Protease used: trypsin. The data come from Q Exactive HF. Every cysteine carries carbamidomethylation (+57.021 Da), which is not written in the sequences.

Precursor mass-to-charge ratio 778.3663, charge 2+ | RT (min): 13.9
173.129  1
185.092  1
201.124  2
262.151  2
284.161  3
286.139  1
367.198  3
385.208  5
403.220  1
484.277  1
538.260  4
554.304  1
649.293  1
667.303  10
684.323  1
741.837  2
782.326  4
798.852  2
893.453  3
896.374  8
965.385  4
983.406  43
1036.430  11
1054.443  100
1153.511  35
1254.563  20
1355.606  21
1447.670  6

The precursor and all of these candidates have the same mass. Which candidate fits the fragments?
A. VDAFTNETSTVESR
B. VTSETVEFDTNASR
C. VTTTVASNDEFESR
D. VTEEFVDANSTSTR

Choice C (VTTTVASNDEFESR). Counting the matched b and y ions gives 2 for A, 3 for B, 12 for C and 2 for D.

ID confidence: very strong
Peak assignments: 173.129 = a_2, 201.124 = b_2, 262.151 = y_2, 284.161 = b_3-H2O, 385.208 = b_4-H2O, 403.220 = b_4, 484.277 = b_5-H2O, 538.260 = y_4, 649.293 = y_5-H2O, 667.303 = y_5, 782.326 = y_6, 896.374 = y_7, 983.406 = y_8, 1036.430 = y_9-H2O, 1054.443 = y_9, 1153.511 = y_10, 1254.563 = y_11, 1355.606 = y_12